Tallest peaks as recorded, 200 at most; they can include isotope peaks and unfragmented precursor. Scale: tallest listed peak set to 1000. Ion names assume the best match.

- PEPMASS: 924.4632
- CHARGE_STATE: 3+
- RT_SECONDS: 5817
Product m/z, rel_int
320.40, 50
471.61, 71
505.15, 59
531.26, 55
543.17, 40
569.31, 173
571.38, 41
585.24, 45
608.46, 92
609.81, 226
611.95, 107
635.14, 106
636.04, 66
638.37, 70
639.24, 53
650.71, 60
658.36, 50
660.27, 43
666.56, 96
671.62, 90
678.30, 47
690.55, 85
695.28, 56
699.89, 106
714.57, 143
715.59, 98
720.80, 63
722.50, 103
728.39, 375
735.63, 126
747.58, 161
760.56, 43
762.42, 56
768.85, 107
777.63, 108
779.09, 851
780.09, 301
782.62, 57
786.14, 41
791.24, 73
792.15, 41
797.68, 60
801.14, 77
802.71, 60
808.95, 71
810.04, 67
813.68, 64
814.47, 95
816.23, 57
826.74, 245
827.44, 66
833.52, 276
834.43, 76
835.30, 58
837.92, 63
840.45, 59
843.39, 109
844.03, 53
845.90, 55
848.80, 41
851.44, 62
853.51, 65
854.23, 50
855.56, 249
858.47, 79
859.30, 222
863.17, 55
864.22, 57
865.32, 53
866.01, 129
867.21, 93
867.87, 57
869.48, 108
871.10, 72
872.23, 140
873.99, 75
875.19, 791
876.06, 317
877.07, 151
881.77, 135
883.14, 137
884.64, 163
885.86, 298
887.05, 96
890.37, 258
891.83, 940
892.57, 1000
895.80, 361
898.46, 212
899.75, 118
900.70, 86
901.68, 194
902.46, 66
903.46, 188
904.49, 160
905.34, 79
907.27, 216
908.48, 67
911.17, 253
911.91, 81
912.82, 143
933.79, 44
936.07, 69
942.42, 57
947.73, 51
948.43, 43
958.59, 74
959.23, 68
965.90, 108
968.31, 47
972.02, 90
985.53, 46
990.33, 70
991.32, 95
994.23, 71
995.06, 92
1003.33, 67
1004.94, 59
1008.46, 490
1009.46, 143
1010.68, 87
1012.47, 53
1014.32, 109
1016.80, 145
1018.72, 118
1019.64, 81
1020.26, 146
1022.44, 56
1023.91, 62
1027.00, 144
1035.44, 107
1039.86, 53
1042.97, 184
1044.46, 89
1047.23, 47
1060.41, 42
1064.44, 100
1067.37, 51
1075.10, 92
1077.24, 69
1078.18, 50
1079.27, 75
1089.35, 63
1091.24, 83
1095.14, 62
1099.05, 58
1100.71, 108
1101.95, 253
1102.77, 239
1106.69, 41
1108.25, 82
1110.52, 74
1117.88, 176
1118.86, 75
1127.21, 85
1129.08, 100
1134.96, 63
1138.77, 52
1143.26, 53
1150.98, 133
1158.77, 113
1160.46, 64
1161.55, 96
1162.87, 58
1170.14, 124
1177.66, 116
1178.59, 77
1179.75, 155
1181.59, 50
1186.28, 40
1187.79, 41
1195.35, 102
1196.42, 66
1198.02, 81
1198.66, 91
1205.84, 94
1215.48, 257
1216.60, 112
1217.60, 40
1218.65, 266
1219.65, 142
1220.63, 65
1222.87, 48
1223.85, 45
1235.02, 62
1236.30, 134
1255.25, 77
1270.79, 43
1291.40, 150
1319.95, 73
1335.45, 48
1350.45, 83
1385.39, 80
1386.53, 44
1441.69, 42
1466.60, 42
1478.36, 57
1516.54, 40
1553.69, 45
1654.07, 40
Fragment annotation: precursor-H3PO4^3+ = 891.83; y14^2+ = 779.09; y16-H2O^2+ = 875.19; y9 = 1008.46; b14-H3PO4^2+ = 728.39; b16-H3PO4^2+ or b7 = 833.52; y11 = 1218.65; b11 = 1215.48; y20^2+ = 1101.95; b5 = 569.31; b19-H3PO4^2+ = 1020.26; y17^2+ = 912.82; y9 isotope = 1009.46; y11 isotope = 1219.65; y19^2+ = 1018.72; y21^2+ = 1158.77; b11 isotope = 1216.60; b14^2+ = 777.63; y6 = 635.14; y12^2+ = 666.56; b6-H3PO4 = 638.37; b14 = 1553.69; b8 = 948.43
What it could be:
#1 NVNQLS(ph)PDGPLPQLPLPYINSSATR	0.99
Molecular formula: C119H192N33O41P | Calculated monoisotopic mass: 2770.3691 Da | Intensity explained: 26% | Bonds covered: 9 of 24 | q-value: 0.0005 | Protein match: Trafficking protein particle complex 8 (Trappc8, A0A286YCX6) | Protein positions: 652-676 | Taxon: Mus musculus | Neutral mass: 2770.368 Da | Residues whose order the peaks leave open: N1-Q4, P7-D8, G9-L11, P12-Q13, P15-L16, P17-I19, N20-R25

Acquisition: In terms of species, the sample is from Mus musculus. Experimental condition: material: hippocampus; time: 9 months of age; extract: TiO2-enriched phosphopeptides. Digested with trypsin. Instrument used: LTQ Orbitrap Elite. Fragmentation used: CID. Low-resolution MS/MS; allow 0.5 m/z on fragment masses.